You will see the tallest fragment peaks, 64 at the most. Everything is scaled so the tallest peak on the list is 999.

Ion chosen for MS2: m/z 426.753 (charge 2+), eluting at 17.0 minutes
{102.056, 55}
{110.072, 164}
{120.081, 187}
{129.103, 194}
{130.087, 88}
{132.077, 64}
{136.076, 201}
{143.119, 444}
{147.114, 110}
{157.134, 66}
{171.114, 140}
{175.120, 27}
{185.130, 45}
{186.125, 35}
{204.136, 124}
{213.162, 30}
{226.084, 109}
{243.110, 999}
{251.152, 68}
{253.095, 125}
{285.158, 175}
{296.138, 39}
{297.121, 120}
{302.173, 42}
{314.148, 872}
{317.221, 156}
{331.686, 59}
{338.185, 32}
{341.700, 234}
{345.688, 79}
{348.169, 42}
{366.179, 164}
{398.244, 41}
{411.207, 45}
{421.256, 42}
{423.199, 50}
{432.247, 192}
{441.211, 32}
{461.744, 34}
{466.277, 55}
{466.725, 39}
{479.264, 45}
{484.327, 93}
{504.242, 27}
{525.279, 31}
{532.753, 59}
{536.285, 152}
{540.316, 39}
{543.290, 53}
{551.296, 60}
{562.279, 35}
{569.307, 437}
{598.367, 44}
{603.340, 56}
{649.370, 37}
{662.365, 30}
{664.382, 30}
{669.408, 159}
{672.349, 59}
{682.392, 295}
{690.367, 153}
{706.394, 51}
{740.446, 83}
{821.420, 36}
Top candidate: GLLHDLGK - 65%; GLLHDIGK - 30%
The I/L forms fit the peaks equally well.
Fragment matches (top candidate): 143.119 = a2; 569.307 = y5; 682.392 = y6; 341.700 = y6++; 129.103 = y1-H2O; 432.247 = y4; 285.158 = y5++; 366.179 = int. LHD; 110.072 = H immonium; 317.221 = y3; 536.285 = b5; 171.114 = b2; 204.136 = y2; 147.114 = y1; 130.087 = y1-NH3; 551.296 = y5-H2O; 706.394 = b7; 423.199 = int. HDLG; 479.264 = int. LLHD; 421.256 = b4; 398.244 = y7++; 649.370 = b6; 186.125 = y2-H2O; 664.382 = y6-H2O

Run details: The sample: material: cells; genotype: wild type; treatment: electron donor: ethanol; dose: 20 mM; medium: sulfate basal medium with cobalt and vitamin B12; time: mid-exponential phase. Digest: trypsin. Instrument: Orbitrap Exploris 480 (fragmentation by HCD).